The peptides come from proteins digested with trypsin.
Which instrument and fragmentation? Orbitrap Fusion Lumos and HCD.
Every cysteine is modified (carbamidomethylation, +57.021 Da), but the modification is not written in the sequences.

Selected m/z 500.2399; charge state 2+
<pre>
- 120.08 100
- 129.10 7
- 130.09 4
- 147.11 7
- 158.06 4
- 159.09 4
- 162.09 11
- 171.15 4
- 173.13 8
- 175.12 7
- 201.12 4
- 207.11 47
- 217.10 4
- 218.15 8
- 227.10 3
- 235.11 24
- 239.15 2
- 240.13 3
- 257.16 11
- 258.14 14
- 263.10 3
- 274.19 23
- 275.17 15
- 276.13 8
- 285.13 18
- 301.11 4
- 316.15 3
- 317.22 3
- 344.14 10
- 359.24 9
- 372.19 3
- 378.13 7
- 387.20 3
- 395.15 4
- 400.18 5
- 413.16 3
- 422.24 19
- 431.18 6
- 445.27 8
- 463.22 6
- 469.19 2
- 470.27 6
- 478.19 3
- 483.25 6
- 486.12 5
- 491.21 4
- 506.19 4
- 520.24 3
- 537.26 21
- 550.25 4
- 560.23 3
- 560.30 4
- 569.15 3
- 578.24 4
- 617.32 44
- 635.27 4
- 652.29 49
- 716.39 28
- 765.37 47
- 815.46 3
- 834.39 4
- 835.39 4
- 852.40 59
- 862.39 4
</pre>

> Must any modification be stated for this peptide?
Modifications to report: none.

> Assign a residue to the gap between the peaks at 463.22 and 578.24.
The gap comes to 115.02. The residue that fits is aspartate (D), residue mass 115.03.

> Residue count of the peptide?
It has 8 residues.

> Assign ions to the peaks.
- 120.08: immonium F
- 852.40: y(7)
- 652.29: y(5)
- 765.37: y(6)
- 207.11: a(2)
- 235.11: b(2)
- 537.26: y(4)
- 422.24: y(3)
- 275.17: y(2)
- 258.14: y(2)-NH3
- 257.16: y(2)-H2O
- 344.14: int IDD
- 173.13: int SI-CO
- 276.13: int FQ
- 129.10: y(1)-H2O
- 147.11: y(1)
- 378.13: int DDF
- 431.18: int SIDD
- 463.22: b(4)
- 217.10: b(2)-H2O
- 578.24: b(5)
- 834.39: y(7)-H2O
- 506.19: int DDFQ
- 201.12: int SI
- 635.27: y(5)-NH3
- 491.21: int IDDF
- 130.09: y(1)-NH3
- 550.25: a(5)
- 560.23: b(5)-H2O
- 263.10: int DF
- 316.15: int SID
- 520.24: y(4)-NH3

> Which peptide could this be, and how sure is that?
FSIDDFQK [confident, 99%]

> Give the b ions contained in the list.
b2, b4 and b5.